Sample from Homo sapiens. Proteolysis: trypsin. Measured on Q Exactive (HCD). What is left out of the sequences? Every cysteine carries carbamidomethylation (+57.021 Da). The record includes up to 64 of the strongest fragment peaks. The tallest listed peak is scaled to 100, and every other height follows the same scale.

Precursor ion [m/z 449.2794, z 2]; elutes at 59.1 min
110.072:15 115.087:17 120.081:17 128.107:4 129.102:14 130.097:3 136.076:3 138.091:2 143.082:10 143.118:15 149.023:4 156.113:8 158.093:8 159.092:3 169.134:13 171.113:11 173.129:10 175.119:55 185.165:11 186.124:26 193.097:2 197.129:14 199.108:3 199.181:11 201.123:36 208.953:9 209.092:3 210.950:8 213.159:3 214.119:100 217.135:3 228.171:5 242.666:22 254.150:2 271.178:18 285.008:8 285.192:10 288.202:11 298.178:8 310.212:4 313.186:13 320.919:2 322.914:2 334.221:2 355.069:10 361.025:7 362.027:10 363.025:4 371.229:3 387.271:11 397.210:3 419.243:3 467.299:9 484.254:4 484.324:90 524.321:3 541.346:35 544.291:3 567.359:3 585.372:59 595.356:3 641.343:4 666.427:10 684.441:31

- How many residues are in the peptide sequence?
  Residues: 8.

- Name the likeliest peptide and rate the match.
  VNLSPVIR, 0.98

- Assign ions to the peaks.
  y1 +R: 175.119
y2 +I: 288.202
y3 +V: 387.271
y4 +P: 484.324
y4 2+: 242.666
y6 +LS: 684.441
b2 +VN: 214.119
y1-NH3: 158.093
y2-NH3: 271.178
y4-NH3: 467.299
y6-H2O: 666.427
b4-NH3: 397.210
a2: 186.124
internal PV-CO: 169.134
internal LS-CO: 173.129
internal VI-CO: 185.165
internal PV: 197.129
internal LS: 201.123
internal VI: 213.159
internal LSP: 298.178
internal PVI: 310.212

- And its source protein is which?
  Coiled-coil domain-containing protein 71 (CCDC71, Q8IV32), residues 450 to 457.

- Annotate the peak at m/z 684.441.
  You are looking at y6 at m/z 684.441, which corresponds to the last 6 residues (LSPVIR), charge 1+.